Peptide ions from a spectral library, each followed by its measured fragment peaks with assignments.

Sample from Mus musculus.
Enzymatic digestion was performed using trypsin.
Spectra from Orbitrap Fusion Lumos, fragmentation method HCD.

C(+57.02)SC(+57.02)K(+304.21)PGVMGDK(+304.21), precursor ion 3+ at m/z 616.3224
104.053	4	Imm-M
112.087	4	?
155.082	30	?
157.061	10	?
172.108	6	?
175.119	6	?
178.260	14	?
194.648	4	?
203.049	4	?
220.075	20	a2
226.155	14	?
230.171	26	?
248.071	19	b2
254.150	27	internal-PGV
274.120	5	?
282.055	4	?
299.081	7	?
305.215	68	whole tag
312.178	5	?
317.092	7	?
338.118	13	?
366.196	6	?
375.201	20	?
385.192	4	internal-PGVM
388.288	100	?
390.091	13	b3-18
405.316	9	?
408.101	12	b3
420.242	8	?
420.705	10	b4(2+)
447.729	5	?
451.202	8	?
451.321	49	y1
461.305	8	?
474.336	4	?
502.331	21	?
504.280	10	y7(2+)
547.277	4	b7(2+)
547.779	6	?
565.365	6	?
566.346	12	y2
584.367	29	?
585.830	5	?
589.365	5	?
593.341	15	?
623.370	68	y3
652.378	4	?
680.382	10	?
708.366	7	?
720.433	4	y8(2+)
749.397	6	?
754.411	68	y4
781.442	12	?
812.402	9	?
840.404	17	b4
853.476	5	y5
910.502	15	y6
1007.552	31	y7
1010.603	9	?
1011.604	13	?
1071.579	10	?
1073.578	11	?
1074.584	15	?
1075.594	21	?
Reliability: almost certain, 99%

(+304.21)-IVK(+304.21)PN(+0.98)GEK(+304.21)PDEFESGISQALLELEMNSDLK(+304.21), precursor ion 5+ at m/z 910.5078
158.964	9	?
178.254	16	?
178.264	53	?
197.128	8	?
202.082	8	internal-NS
215.139	15	internal-LE-28
216.098	14	internal-SQ
230.171	14	?
243.134	31	internal-LE
261.091	7	internal-EM
287.135	16	internal-SQA
305.215	12	whole tag
356.218	8	internal-LLE
388.288	13	?
418.300	12	b1
451.320	100	y1
475.339	15	b3(2+)
517.371	8	b2
564.405	62	y2
580.878	10	?
581.379	80	b5(2+)
593.709	8	?
594.044	62	b8(3+)
664.737	19	b10(3+)
679.430	37	y3
707.751	19	b11(3+)
731.662	8	?
735.911	17	?
736.160	35	?
756.773	20	b12(3+)
766.465	31	y4
799.787	31	b13(3+)
822.792	7	?
828.804	9	b14(3+)
838.805	9	?
841.803	16	?
847.808	64	b15(3+)
863.483	20	y5-17
876.170	8	?
879.830	11	?
880.508	39	y5
885.161	7	?
885.502	27	b16(3+)
885.835	67	b16(3+) iso1
890.561	17	b8(2+)
908.506	23	?
914.512	19	b17(3+)
914.844	38	b17(3+) iso1
920.187	7	?
951.197	19	?
957.200	32	b18(3+)
966.547	8	?
971.880	9	?
975.205	12	?
975.875	7	?
980.878	70	b19(3+)
994.518	12	y6-17
997.099	7	?
1011.549	23	y6
1018.569	17	b20(3+)
1099.620	8	?
1123.564	8	y7-17
1140.583	14	y7
1161.751	12	b5
Reliability: almost certain, 98%

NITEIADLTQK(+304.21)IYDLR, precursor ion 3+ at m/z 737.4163
120.081	4	?
136.076	4	Imm-Y
141.102	11	?
155.118	14	?
175.119	12	y1
178.256	17	?
178.266	12	?
183.113	14	?
200.129	3	?
200.139	100	a2
203.102	7	internal-TE-28
211.108	4	b2-17
215.139	3	internal-IT
228.134	32	b2
230.170	5	?
231.097	17	internal-TE
270.145	3	?
271.177	4	y2-17
272.172	4	?
288.203	70	y2
305.214	7	whole tag
311.171	11	b3-18
312.155	3	b3-17
326.171	4	internal-ITE-18
329.181	7	b3
344.182	6	internal-ITE
354.166	4	?
383.192	3	?
388.288	7	?
403.229	3	y3
440.213	10	b4-18
451.320	4	?
458.223	7	b4
556.343	4	y6(2+)
566.293	6	y4
649.361	3	?
670.897	8	y8(2+)
679.376	6	y5
727.439	27	y9(2+)
784.953	18	y10(2+)
819.966	3	?
820.471	33	y11(2+)
877.013	24	y12(2+)
919.483	3	?
932.528	4	y13-18(2+)
941.535	14	y13(2+)
992.058	35	y14(2+)
1053.596	7	?
1111.675	5	y6
1166.672	3	?
1182.649	3	?
1295.742	8	?
1340.777	4	y8
1352.739	3	?
1403.775	4	?
1410.764	8	?
1464.780	3	?
1481.805	11	?
1594.872	10	?
1639.931	4	y11
1695.902	5	?
1723.924	5	?
1824.984	13	?
1827.973	4	?
Reliability: almost certain, 99%